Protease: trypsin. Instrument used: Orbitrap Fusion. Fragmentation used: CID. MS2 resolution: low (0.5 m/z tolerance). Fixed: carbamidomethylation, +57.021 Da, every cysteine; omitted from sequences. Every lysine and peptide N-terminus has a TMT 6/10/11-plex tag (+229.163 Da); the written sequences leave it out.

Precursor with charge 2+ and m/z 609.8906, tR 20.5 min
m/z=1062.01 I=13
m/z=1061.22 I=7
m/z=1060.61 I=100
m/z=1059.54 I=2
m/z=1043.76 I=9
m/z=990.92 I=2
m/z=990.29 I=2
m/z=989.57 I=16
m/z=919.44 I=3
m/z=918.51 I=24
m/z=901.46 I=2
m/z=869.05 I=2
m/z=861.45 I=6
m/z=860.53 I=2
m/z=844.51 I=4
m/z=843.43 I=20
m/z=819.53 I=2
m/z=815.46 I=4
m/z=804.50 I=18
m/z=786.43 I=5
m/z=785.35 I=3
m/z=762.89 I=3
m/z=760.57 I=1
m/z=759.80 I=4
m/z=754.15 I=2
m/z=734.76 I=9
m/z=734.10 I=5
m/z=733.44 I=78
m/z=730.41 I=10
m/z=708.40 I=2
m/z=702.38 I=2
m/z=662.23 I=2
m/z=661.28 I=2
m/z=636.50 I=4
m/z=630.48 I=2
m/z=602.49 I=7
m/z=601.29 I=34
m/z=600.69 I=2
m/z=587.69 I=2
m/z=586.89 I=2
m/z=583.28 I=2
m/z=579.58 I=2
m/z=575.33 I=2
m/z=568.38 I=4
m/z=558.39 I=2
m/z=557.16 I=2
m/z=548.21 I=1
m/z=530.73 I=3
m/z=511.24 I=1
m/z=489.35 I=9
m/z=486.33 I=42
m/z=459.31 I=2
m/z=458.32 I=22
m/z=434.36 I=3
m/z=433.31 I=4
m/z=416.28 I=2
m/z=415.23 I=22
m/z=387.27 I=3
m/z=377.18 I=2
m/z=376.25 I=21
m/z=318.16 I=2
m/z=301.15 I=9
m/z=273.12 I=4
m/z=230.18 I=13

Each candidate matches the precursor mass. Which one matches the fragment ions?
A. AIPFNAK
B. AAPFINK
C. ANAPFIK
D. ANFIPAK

ANAPFIK (C).

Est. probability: 99%
Marked peaks:
a1+ 273.12
b1+ 301.15
y1+ 376.25
y1+ isotope 377.18
a2+ 387.27
b2+ 415.23
b2+ isotope 416.28
a3+ 458.32
b3+ 486.33
y2+ 489.35
b4+ 583.28
parent-H2O++ 601.29
y3+ 636.50
a5+ 702.38
b5+ 730.41
y4+ 733.44
y5+ 804.50
a6+ 815.46
b6+ 843.43
b6+ isotope 844.51
y6-NH3+ 901.46
y6+ 918.51
y6+ isotope 919.44